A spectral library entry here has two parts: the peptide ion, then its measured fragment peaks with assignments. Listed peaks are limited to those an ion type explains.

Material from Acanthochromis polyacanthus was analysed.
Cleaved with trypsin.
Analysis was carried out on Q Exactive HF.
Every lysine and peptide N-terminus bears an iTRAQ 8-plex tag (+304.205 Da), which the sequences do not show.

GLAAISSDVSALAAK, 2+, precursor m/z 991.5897
305.208 (I=46) "cleaved tag"
362.230 (I=77) "b1"
447.323 (I=34) "a2"
451.315 (I=100) "y1"
475.314 (I=73) "b2"
522.350 (I=46) "y2"
546.351 (I=90) "b3"
593.387 (I=43) "y3"
617.388 (I=98) "b4"
706.471 (I=18) "y4"
730.476 (I=62) "b5"
777.504 (I=12) "y5"
817.500 (I=15) "b6"
864.546 (I=22) "y6"
963.616 (I=22) "y7"
1019.564 (I=44) "b8"
1118.640 (I=25) "b9"
1187.644 (I=7) "b10-H2O"
1205.652 (I=15) "b10"
1252.692 (I=27) "y10"
1258.680 (I=13) "b11-H2O"
1276.696 (I=16) "b11"
1389.771 (I=14) "b12"
1436.811 (I=7) "y12"
How sure: very high

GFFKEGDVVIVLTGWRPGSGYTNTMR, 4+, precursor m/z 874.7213
104.053 (I=32) "imm M"
136.076 (I=24) "imm Y"
159.092 (I=22) "imm W"
175.119 (I=89) "y1"
305.210 (I=63) "cleaved tag"
362.232 (I=42) "b1"
481.306 (I=19) "a2"
509.301 (I=31) "b2"
544.838 (I=20) "b4^2+"
609.360 (I=30) "b5^2+"
656.371 (I=25) "b3"
695.382 (I=100) "b7^2+"
744.919 (I=36) "b8^2+"
792.363 (I=14) "y14^2+"
794.454 (I=48) "b9^2+"
848.916 (I=34) "y15^2+"
850.997 (I=29) "b10^2+"
898.455 (I=37) "y16^2+"
900.539 (I=16) "b11^2+"
954.989 (I=41) "y17^2+"
1004.524 (I=22) "y18^2+"
1054.059 (I=32) "y19^2+"
1083.487 (I=49) "y10"
1140.088 (I=23) "y21^2+"
1204.606 (I=15) "y22^2+"
How sure: very high

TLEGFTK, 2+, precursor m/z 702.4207
305.211 (I=71) "cleaved tag"
406.258 (I=73) "b1"
451.318 (I=100) "y1"
501.343 (I=15) "b2-H2O"
519.343 (I=41) "b2"
552.366 (I=38) "y2"
620.389 (I=11) "a3"
648.387 (I=54) "b3"
705.421 (I=25) "b4"
756.457 (I=50) "y4"
852.473 (I=33) "b5"
885.494 (I=32) "y5"
935.529 (I=9) "b6-H2O"
998.589 (I=29) "y6"
How sure: very high

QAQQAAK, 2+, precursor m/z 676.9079
101.071 (I=7) "imm Q"
305.210 (I=27) "cleaved tag"
405.276 (I=9) "a1"
433.270 (I=100) "b1"
451.317 (I=47) "y1"
504.305 (I=31) "b2"
522.351 (I=24) "y2"
593.392 (I=10) "y3"
632.366 (I=28) "b3"
721.452 (I=7) "y4"
760.421 (I=21) "b4"
831.456 (I=37) "b5"
902.504 (I=21) "b6"
920.540 (I=25) "y6"
How sure: very high

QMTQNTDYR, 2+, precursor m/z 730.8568
112.087 (I=2) "imm R-NH3"
136.075 (I=7) "imm Y"
158.093 (I=5) "y1-NH3"
175.119 (I=33) "y1"
305.209 (I=6) "cleaved tag"
321.154 (I=8) "y2-NH3"
338.182 (I=100) "y2"
405.277 (I=5) "a1"
433.269 (I=27) "b1"
564.308 (I=6) "b2"
665.358 (I=2) "b3"
897.402 (I=6) "y7"
1028.442 (I=13) "y8"
1123.536 (I=10) "b7"
How sure: very high